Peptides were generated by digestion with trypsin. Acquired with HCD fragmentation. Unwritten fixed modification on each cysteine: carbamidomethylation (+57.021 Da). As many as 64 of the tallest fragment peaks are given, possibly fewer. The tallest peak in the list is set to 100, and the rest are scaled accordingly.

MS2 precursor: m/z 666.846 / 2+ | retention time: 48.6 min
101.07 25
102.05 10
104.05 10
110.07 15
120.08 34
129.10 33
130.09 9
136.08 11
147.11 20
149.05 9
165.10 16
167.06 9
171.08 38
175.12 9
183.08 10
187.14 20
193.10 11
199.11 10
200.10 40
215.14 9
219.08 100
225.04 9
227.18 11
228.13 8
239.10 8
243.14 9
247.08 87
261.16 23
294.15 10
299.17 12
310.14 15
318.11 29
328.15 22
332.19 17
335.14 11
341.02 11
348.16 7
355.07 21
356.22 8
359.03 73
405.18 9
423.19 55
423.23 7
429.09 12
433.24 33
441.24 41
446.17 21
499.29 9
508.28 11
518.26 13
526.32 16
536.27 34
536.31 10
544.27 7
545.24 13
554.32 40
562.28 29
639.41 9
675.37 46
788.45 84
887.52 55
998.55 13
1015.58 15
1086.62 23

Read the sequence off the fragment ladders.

The 2+ precursor ion, m/z 666.846, has neutral mass 1331.677 Da.

The y ladder begins at 19.018 (water plus a proton) and is read from the C-terminus:
y1 147.11: +128.09 = K
y2 261.16: +114.05 = N
y3 332.19: +71.03 = A
y4 433.24: +101.05 = T
y5 562.28: +129.04 = E
y6 675.37: +113.09 = L/I
y7 788.45: +113.08 = L/I
y8 887.52: +99.07 = V
y9 1015.58: +128.06 = Q
y10 1086.62: +71.04 = A
Delta mass, final y ion to intact peptide (MH+): 246.06 = a gap that may be D + M (this step gives no order)

For the b series, read from the N-terminus and start from a proton (1.007):
b2 247.08: +246.07 = a gap that may be D + M (this step gives no order)
b3 318.11: +71.03 = A
b4 446.17: +128.06 = Q
b5 545.24: +99.07 = V

Sequence with mass gaps: {246.07}AQVLLETANK. Each L may be isoleucine.

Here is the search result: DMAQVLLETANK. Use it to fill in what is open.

246.07 Da is DM, whose residues add up to 246.067.
Total: 1331.676 Da calculated, 1331.677 Da from the precursor.

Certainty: very high, 99%
Fragment ions: 147.11 is y1; 261.16 is y2; 332.19 is y3; 433.24 is y4; 562.28 is y5; 675.37 is y6; 788.45 is y7; 887.52 is y8; 1015.58 is y9; 1086.62 is y10; 247.08 is b2; 318.11 is b3; 446.17 is b4; 545.24 is b5; 129.10 is y1-H2O; 130.09 is y1-NH3; 544.27 is y5-H2O; 998.55 is y9-NH3; 499.29 is y9-H2O++; 219.08 is a2; 200.10 is int AQ; 215.14 is int LE-CO; 227.18 is int LL; 228.13 is int QV; 243.14 is int LE; 299.17 is int AQV; 356.22 is int LLE; 101.07 is Imm-Q; 102.05 is Imm-E; 104.05 is Imm-M